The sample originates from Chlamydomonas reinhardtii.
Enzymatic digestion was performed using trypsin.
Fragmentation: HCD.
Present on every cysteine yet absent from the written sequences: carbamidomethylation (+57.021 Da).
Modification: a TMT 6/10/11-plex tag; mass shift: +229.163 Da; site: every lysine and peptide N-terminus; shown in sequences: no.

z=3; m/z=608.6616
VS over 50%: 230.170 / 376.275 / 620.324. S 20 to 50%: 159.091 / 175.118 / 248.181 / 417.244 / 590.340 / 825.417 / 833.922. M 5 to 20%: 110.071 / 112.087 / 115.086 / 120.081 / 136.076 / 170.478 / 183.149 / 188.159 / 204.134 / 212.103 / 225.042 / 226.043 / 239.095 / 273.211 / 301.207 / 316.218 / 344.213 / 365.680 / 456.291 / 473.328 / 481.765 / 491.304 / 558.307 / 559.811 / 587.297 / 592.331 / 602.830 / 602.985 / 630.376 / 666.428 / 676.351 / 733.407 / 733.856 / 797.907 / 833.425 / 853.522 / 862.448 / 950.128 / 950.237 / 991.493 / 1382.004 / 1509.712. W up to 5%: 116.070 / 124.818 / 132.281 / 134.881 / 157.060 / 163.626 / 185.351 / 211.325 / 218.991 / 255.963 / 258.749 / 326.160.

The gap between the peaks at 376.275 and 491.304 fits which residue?
Between the peaks lies a gap of 115.029, matching aspartate (D), for which the residue mass is 115.027.

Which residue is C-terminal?
The residue is lysine (K).

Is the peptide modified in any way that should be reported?
No reportable modification.

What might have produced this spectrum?
NFEIEEWRDK
Conf.: confident

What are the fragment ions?
y1 at 376.28; y2 at 491.30; y4 2+ at 417.24; y5 2+ at 481.77; y7 2+ at 602.83; b1 at 344.21; b3 at 620.32; b4 at 733.41; b5 at 862.45; b6 at 991.49; y3-NH3 at 630.38; a1 at 316.22; a3 at 592.33; p-NH3 3+ at 602.99; imm R-NH3 at 112.09; imm F at 120.08; imm W at 159.09; whole tag at 230.17

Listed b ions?
b1, b3, b4, b5 and b6.

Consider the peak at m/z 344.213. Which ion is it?
The ion observed at m/z 344.213 is b1. It represents the first residue (N), charge 1+.